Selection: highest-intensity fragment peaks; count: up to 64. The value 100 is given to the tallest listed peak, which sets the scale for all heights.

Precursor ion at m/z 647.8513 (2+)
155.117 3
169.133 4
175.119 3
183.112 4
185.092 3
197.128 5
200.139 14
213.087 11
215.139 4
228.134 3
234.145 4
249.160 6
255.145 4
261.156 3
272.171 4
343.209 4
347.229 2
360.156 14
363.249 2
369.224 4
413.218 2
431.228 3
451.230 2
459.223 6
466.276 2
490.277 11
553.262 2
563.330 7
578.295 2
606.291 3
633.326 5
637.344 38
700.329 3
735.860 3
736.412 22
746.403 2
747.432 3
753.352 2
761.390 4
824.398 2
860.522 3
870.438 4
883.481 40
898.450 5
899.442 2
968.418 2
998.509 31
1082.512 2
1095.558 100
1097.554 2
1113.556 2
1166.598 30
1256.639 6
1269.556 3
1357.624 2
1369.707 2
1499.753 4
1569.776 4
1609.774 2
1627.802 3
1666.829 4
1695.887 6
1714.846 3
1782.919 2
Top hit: KAPDFVFFAPR, very high
Mods: none
Elemental formula: C64H91N15O14
Calculated monoisotopic mass: 1293.6870 Da
Precursor mass error: +0.8 ppm
Bonds covered: 10 of 10
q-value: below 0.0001
Precursor neutral mass: 1293.688 Da
Order not fixed by the main ion series: none
Marked peaks:
* 175.119 = y1
* 183.112 = b2-NH3
* 185.092 = internal PD-CO
* 200.139 = b2
* 213.087 = internal PD
* 255.145 = y2-NH3
* 272.171 = y2
* 343.209 = y3
* 360.156 = internal PDF
* 459.223 = internal PDFV
* 490.277 = y4
* 606.291 = internal PDFVF
* 637.344 = y5
* 736.412 = y6
* 883.481 = y7
* 998.509 = y8
* 1095.558 = y9
* 1166.598 = y10
Probably co-isolated: IYPVLDEDKGIFYENK (3+, m/z 648.33): y2 261.156, y4 553.262, y5 700.329, y7 870.438, y9 1113.556, y11 1357.624, y13 1569.776, y14 1666.829

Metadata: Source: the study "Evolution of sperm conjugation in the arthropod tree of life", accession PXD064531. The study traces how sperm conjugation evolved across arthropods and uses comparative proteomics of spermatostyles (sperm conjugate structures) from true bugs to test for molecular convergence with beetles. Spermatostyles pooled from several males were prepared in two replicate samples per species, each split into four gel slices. Sample details: organism: Cuerna striata; material: spermatostyles (pooled from several males); extract: SDS-PAGE gel slice, in-gel tryptic digest; fraction: gel slice 2. Proteolysis was carried out with trypsin. Which instrument? Orbitrap Fusion Lumos.